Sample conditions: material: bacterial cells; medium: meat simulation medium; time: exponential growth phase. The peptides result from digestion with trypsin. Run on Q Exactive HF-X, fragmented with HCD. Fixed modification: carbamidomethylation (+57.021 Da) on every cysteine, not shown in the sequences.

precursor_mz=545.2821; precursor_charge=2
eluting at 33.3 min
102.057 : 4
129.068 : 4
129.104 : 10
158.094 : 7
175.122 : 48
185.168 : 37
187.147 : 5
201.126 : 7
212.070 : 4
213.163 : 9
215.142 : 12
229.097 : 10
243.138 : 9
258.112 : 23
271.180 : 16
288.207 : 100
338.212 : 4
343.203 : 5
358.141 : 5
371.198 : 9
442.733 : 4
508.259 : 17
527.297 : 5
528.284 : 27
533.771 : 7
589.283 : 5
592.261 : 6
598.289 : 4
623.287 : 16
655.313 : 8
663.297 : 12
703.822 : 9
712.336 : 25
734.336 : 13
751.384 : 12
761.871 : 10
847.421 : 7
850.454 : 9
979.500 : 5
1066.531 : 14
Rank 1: ELLAACQER
Certainty: confident
Modifications: only the fixed ones
Calculated monoisotopic mass: 1088.5284 Da
Precursor mass error: +19.4 ppm
Matched intensity: 23%
Backbone bonds with an ion: 5 of 8
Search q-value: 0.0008
From protein: 2-succinylbenzoate--CoA ligase (menE, A0A291KHQ6)
Position in protein: 273-281
Organism: Brochothrix thermosphacta
Order taken from the database: E1-L2, C6-E8
Annotated peaks:
175.122  y1
592.261  y4
663.297  y5
734.336  y6
847.421  y7
243.138  b2
158.094  y1-NH3
338.212  b3-H2O
102.057  a1
215.142  a2
Apparently also in the isolation window: IVNNESEVKDGFER, 3+, precursor 545.95. Ions: b2 213.163, y4 508.259, y5 623.287, y6 751.384, y7 850.454, y8 979.500, y9 1066.531